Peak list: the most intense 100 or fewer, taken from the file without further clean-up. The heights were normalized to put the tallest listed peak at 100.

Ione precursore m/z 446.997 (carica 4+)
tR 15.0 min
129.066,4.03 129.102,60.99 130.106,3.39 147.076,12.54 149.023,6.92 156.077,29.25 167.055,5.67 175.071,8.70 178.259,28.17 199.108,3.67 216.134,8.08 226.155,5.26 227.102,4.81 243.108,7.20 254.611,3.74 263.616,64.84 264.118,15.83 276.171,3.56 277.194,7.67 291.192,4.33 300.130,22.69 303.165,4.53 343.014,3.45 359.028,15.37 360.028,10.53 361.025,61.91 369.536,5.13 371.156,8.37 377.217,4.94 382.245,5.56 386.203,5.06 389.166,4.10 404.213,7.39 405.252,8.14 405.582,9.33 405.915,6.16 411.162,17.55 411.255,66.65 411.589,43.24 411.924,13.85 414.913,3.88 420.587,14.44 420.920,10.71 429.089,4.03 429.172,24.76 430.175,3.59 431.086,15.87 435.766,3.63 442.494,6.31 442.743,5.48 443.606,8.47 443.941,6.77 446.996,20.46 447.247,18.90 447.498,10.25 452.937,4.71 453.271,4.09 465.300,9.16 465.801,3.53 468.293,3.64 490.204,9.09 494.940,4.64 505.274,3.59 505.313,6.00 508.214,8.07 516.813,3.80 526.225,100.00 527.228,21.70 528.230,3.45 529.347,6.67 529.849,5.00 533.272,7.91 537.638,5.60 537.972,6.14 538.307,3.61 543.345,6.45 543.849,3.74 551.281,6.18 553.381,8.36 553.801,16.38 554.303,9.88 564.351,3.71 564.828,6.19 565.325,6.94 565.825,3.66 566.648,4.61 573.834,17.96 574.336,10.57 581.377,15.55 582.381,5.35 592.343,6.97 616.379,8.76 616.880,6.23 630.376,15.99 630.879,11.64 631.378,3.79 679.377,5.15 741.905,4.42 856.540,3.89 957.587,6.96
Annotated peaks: y1 (156.077), y2 (243.108), y3 (300.130), y4 (429.172), y5 (526.225), y5^2+ (263.616), y9^2+ (505.274), y10^2+ (553.801), y10^3+ (369.536), y13^2+ (741.905), y13^3+ (494.940), y14^3+ (537.638), y15^3+ (566.648), b2 (175.071), b3 (303.165), b4 (404.213), b5 (551.281), b6 (679.377), b9^2+ (516.813), b10^2+ (573.834), b11^2+ (630.376), b11^3+ (420.587), b12^3+ (452.937), y4-H2O (411.162), y5-H2O (508.214), y5-H2O^2+ (254.611), b4-H2O (386.203), b5-H2O (533.272), b10-H2O^2+ (564.828), b10-NH3^2+ (565.325), a2 (147.076), precursor-H2O^4+ (442.494), precursor-NH3^4+ (442.743), precursor^4+ (446.996), PE-CO internal (199.108), SK internal (216.134), KP internal (226.155), PE internal (227.102), FK internal (276.171), PEGS internal (371.156), KTF internal (377.217), PKKN internal (468.293), KTFK internal (505.313), PKKNI internal (581.377), y5^2+ isotope (264.118), b11^3+ isotope (420.920), y4 isotope (430.175), precursor^4+ isotope (447.247), precursor^4+ 2nd isotope (447.498), b12^3+ isotope (453.271), y5 isotope (527.228), y5 2nd isotope (528.230), y14^3+ isotope (537.972), y14^3+ 2nd isotope (538.307), y10^2+ isotope (554.303), b10-NH3^2+ isotope (565.825), b10^2+ isotope (574.336), PKKNI internal isotope (582.381), b11^2+ isotope (630.879), b11^2+ 2nd isotope (631.378)
Leading candidate: SSKTFKPKKNIPEGSH [99%]
Theoretical neutral mass: 1783.9581 Da; Share of listed intensity explained: 58%; Precursor neutral mass: 1783.959 Da

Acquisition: Sample organism: Homo sapiens. Sample conditions: material: brain tumor tissue; clinical group: medulloblastoma; extract: HLA class II immunoprecipitation (Tü39 and L243). The peptides were analyzed without enzymatic digestion. Measured on Orbitrap Fusion Lumos (HCD).